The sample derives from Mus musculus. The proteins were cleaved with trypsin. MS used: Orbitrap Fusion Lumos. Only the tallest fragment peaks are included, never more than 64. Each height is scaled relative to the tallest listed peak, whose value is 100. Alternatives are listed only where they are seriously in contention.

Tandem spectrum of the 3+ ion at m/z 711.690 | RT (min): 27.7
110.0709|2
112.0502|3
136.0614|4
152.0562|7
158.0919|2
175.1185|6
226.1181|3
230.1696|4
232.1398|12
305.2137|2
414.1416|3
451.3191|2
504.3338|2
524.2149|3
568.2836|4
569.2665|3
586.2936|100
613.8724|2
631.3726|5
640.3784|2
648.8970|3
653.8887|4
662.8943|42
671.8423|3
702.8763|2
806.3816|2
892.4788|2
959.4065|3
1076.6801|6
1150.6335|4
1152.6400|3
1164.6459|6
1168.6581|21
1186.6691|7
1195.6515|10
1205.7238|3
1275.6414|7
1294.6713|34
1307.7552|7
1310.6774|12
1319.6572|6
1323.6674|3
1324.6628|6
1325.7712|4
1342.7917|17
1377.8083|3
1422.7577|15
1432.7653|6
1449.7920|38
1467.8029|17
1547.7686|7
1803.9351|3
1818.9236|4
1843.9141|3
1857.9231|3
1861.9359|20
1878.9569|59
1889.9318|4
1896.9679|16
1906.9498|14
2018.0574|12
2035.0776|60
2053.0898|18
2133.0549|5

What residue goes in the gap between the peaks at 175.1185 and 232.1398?
They sit 57.0213 apart, and that matches glycine (G) (residue mass 57.0215).

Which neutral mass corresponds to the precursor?
The value is 2132.048 Da, the product of (m/z − 1.00728) and 3.

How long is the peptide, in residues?
12 residues.

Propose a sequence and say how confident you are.
1. [+304.2071]-K[+304.2071]RNS[+79.9663]EEDPQEGR: 99%

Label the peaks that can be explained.
175.1185 [y1], 232.1398 [y2], 586.2936 [y5], 959.4065 [y8], 504.3338 [b3^2], 1547.7686 [b7], 158.0919 [y1-NH3], 568.2836 [y5-H2O], 569.2665 [y5-NH3], 1076.6801 [b4-H3PO4], 1205.7238 [b5-H3PO4], 1449.7920 [b7-H3PO4], 1803.9351 [b10-H3PO4], 2133.0549 [prec], 305.2137 [cleaved tag]